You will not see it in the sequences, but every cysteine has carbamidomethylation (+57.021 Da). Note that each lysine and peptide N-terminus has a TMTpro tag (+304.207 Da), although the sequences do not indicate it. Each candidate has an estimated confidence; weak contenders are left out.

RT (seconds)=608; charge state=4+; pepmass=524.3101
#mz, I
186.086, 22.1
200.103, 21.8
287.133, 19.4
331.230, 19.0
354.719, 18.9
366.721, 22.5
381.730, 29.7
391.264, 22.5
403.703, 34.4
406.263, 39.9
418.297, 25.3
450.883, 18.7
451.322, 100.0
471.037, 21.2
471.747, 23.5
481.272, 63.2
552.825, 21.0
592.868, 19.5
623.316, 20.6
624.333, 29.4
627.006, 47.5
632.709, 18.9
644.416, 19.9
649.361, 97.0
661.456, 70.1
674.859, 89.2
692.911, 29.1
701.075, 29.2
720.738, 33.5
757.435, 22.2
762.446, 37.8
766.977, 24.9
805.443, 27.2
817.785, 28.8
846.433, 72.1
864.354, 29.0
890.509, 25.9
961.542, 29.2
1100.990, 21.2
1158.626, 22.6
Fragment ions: y1+ 451.322, b3+ 649.361, y3+ 661.456, b1+ 406.263, b4+ 762.446, b6+ 961.542, b5+ 890.509, b8-H2O+ 1158.626, internal ATN 287.133, y3++ 331.230
Possible identities:
1. TWGLQATNAVSPLK - firm
Modified residues: only the fixed ones | Elemental formula: C83[13C]14H158N20[15N]4O26 | Calculated monoisotopic mass: 2093.2130 Da | Bonds covered: 7 of 13 | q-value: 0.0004 | Protein match: Ubiquinone biosynthesis monooxygenase COQ6, mitochondrial (COQ6, Q9Y2Z9) | Location: 446-459 | Stretches of unproven order: W2-G3, T7-S11, P12-L13

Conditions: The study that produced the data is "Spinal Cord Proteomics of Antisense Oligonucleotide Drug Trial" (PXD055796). The sample derives from Homo sapiens. Proteins were proteolysed with trypsin. Acquisition: HCD on Orbitrap Astral.